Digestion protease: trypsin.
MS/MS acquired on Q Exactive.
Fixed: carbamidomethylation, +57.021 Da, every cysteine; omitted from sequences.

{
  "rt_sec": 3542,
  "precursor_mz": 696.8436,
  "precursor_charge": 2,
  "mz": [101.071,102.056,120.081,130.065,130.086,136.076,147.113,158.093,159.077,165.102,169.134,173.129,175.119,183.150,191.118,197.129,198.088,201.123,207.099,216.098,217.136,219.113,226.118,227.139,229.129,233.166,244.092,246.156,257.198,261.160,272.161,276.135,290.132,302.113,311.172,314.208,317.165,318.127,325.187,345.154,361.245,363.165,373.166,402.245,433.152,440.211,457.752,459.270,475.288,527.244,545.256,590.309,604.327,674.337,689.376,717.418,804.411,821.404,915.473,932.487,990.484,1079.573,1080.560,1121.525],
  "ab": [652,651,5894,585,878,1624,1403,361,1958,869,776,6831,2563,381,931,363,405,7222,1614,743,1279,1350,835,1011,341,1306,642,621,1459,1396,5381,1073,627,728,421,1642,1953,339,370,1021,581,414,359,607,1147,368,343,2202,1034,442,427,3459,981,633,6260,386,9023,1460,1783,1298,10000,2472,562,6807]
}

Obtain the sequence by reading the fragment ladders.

Taking the precursor at m/z 696.8436 with its charge of 2+, we get a neutral mass of 1391.673 Da.

y series from the C-terminal end, starting value H2O + H+ (19.018):
y1 175.119: +156.101 = R
y2 246.156: +71.037 = A
y? 402.245: +156.089 = possibly R, or G + V (order not shown)
y? 459.270: +57.025 = G
y? 590.309: +131.039 = M
y? 689.376: +99.067 = V
y? 804.411: +115.035 = D
y? 990.484: +186.073 = W
y? 1121.525: +131.041 = M
Delta mass, final y ion to intact peptide (MH+): 271.15 = a stretch that the mass alone does not identify

b series (read from the N-terminus; start 1.007, a proton):
b2 159.077: +158.070 = possibly A + S, or G + T (order not shown)
b3 272.161: +113.084 = L/I

Sequence with mass gaps: [gap 158.070]LMWDVMG[gap 156.089]AR. Each L may be isoleucine.

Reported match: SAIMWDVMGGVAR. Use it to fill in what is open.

158.070 Da is SA, whose residues add up to 158.069.
156.089 Da is GV, whose residues add up to 156.090.
Total: 1391.669 Da calculated, 1391.673 Da from the precursor.

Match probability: 99%
Marked peaks:
mz,ion
175.12,y(1) +R
246.16,y(2) +A
402.25,y(4) +GV
459.27,y(5) +G
590.31,y(6) +M
689.38,y(7) +V
804.41,y(8) +D
990.48,y(9) +W
1121.53,y(10) +M
159.08,b(2) +SA
272.16,b(3) +I
158.09,y(1)-NH3
229.13,y(2)-NH3
290.13,internal MW-CO
302.11,internal WD
318.13,internal MW
433.15,internal MWD
Probably co-isolated: SLIFQSLENTIK, charge 2, m/z 696.89; its peaks: y(1) 147.11, b(2) 201.12, b(3) 314.21, y(3) 361.25, y(4) 475.29, y(5) 604.33, y(6) 717.42, y(9) 1079.57